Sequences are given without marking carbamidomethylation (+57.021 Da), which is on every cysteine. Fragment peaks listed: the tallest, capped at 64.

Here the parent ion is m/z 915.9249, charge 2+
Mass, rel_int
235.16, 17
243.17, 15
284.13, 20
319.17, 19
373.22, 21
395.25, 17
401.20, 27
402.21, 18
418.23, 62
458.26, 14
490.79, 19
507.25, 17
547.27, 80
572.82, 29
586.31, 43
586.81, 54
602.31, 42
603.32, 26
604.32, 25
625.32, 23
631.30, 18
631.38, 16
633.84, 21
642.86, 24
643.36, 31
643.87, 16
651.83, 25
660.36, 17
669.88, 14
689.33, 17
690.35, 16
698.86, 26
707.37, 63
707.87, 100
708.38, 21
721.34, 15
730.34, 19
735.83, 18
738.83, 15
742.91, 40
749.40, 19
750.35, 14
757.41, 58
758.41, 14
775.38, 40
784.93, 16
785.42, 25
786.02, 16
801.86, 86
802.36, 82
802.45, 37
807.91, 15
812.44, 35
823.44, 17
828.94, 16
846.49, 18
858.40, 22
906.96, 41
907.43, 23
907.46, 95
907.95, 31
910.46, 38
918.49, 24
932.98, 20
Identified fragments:
ion	m/z
y3	319.17
y4-NH3	401.20
y4	418.23
y5	547.27
b10²⁺	586.31
b5	602.31
y6	660.36
b12²⁺	707.37
parent-H2O²⁺	906.96
b8	910.46
Proposed peptide: FGHPYPPNNFIEVGNE
Match confidence: almost certain
Mods: none | Calculated mass: 1829.8373 Da | Precursor error: -1.1 ppm | Intensity explained: 22% | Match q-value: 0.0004 | Protein match: Protein YIM1 (YIM1, P28625) | Precursor neutral mass: 1829.835 Da | Specificity: one end was not made by the enzyme | Order not shown by the fragments: F1-Y5, P6-N8, N9-F10, G14-E16

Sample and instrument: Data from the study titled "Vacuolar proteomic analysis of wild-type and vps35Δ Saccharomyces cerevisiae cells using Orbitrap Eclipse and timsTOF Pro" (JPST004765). Source organism: Saccharomyces cerevisiae. Sample details: strain: BY4741; material: isolated vacuoles; genotype: wild type; time: stationary phase. Peptides were generated by digestion with trypsin. Fragment m/z values are accurate only to about 0.5.